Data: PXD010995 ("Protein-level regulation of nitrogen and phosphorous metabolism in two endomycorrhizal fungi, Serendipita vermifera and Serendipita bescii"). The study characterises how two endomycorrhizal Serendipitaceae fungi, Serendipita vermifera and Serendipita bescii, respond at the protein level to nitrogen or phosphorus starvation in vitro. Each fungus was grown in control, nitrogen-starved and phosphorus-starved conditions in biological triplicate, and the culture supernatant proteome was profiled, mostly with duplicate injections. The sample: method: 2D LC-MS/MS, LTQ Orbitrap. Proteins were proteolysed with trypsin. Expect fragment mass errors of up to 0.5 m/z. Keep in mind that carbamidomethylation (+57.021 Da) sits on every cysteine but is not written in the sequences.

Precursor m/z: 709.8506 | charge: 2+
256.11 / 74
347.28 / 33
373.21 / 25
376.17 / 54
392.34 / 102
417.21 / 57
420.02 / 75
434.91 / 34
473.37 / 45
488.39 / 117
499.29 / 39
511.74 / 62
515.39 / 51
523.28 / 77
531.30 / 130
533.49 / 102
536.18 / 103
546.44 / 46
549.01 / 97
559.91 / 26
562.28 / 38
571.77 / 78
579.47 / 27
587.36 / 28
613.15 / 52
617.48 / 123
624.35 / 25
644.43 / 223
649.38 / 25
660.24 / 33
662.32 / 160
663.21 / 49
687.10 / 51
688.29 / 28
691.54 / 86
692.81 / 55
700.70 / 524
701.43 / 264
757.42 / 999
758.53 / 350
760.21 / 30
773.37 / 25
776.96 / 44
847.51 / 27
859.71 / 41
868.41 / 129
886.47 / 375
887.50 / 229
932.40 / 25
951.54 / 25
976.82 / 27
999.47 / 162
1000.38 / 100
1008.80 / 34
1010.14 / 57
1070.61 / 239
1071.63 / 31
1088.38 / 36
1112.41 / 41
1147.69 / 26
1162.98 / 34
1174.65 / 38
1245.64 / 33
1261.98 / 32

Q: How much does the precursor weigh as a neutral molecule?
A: It is 1417.687 Da, since (m/z − 1.00728) × 2 gives that value.

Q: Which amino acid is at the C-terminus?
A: Arginine, symbol R.

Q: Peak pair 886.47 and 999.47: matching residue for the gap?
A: The gap equals 113.00 and corresponds to leucine or isoleucine (L/I), which has a residue mass of 113.08.

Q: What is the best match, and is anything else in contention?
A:
#1 GGYAAIEPHNYAR, 99%

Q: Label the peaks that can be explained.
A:
523.28	y4+
660.24	y5+
757.42	y6+
886.47	y7+
999.47	y8+
1070.61	y9+
536.18	y9++
533.49	b6+
662.32	b7+
515.39	b6-H2O+
392.34	a5+ or y3-NH3+
868.41	y7-H2O+ or a9+
700.70	precursor-H2O++
663.21	b7+ isotope
758.53	y6+ isotope
887.50	y7+ isotope
1000.38	y8+ isotope
1071.63	y9+ isotope

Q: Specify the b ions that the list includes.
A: b6 and b7.